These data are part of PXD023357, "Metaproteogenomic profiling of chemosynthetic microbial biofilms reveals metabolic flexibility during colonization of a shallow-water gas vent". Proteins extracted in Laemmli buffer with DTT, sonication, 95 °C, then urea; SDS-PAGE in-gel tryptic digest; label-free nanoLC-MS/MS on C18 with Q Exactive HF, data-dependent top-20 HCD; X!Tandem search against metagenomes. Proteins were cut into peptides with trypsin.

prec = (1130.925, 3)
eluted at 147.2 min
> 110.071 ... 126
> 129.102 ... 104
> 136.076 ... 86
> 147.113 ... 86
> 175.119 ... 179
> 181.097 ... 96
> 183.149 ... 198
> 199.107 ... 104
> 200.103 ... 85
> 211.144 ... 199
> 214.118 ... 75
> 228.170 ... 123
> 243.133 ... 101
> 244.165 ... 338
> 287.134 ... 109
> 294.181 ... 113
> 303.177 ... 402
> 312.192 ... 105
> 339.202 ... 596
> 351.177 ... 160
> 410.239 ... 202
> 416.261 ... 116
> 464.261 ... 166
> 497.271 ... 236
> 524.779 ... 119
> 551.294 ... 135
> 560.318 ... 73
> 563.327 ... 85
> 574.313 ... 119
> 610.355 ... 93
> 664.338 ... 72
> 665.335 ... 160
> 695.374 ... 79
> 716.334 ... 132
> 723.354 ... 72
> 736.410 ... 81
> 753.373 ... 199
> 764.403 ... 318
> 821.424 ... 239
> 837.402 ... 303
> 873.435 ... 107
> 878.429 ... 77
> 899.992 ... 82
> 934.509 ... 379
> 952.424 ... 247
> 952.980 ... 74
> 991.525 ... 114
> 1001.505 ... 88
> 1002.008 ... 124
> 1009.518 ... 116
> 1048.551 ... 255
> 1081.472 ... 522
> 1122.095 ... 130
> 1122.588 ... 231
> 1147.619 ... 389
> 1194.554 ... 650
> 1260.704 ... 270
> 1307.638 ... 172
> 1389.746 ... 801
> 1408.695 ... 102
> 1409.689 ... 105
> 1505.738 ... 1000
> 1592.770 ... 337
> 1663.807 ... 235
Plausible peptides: not identified